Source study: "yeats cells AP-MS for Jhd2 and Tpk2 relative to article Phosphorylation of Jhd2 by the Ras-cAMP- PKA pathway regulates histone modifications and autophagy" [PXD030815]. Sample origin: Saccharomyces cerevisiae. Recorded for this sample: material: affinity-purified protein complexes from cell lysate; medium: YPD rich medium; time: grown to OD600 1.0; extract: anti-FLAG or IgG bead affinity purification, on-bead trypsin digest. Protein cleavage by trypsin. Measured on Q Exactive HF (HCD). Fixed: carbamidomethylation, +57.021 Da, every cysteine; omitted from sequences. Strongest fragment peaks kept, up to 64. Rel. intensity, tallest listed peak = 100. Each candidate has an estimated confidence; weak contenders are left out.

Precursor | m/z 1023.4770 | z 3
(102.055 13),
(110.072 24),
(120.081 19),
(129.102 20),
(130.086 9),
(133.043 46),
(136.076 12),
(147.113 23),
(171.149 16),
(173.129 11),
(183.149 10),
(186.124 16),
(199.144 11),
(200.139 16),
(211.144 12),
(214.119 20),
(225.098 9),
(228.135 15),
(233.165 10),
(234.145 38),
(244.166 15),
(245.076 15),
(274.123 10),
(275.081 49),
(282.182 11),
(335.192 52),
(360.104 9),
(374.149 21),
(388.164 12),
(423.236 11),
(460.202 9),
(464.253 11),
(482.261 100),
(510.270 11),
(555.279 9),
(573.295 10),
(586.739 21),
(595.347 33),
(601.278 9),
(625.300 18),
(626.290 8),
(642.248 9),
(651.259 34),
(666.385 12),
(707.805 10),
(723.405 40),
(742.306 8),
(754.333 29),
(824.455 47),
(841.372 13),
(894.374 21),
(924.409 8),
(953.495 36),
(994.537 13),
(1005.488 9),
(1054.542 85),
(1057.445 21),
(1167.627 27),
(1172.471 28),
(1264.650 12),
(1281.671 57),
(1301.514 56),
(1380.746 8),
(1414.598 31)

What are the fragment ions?
- y(1), 147.113
- y(2), 234.145
- y(3), 335.192
- y(4), 482.261
- y(5), 595.347
- y(6), 666.385
- y(7), 723.405
- y(8), 824.455
- y(9), 953.495
- y(10), 1054.542
- y(11), 1167.627
- y(12), 1281.671
- y(13), 1380.746
- b(2), 199.144
- b(4), 423.236
- b(5), 510.270
- b(6), 625.300
- b(7), 754.333
- b(8), 841.372
- b(10), 1057.445
- b(11), 1172.471
- b(11)++, 586.739
- b(12), 1301.514
- b(12)++, 651.259
- b(13), 1414.598
- b(13)++, 707.805
- b(16)++, 894.374
- y(1)-H2O, 129.102
- y(1)-NH3, 130.086
- y(4)-H2O, 464.253
- y(12)-NH3, 1264.650
- b(9)-H2O, 924.409
- a(2), 171.149
- NV-CO internal, 186.124
- NL-CO internal, 200.139
- NV internal, 214.119
- SH internal, 225.098
- NL internal, 228.135
- DE internal, 245.076
- LC internal, 274.123
- CN internal, 275.081
- DDE internal, 360.104
- CNV internal, 374.149
- LCN internal, 388.164
- immonium E, 102.055
- immonium H, 110.072
- immonium F, 120.081
- immonium C(cam), 133.043

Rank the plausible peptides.
VVSHSDESTDDELCNVNLTETGAIFTSK, probable, 90%

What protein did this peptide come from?
Low-affinity Fe(2+) transport protein (FET4, P40988), residues 46 to 73.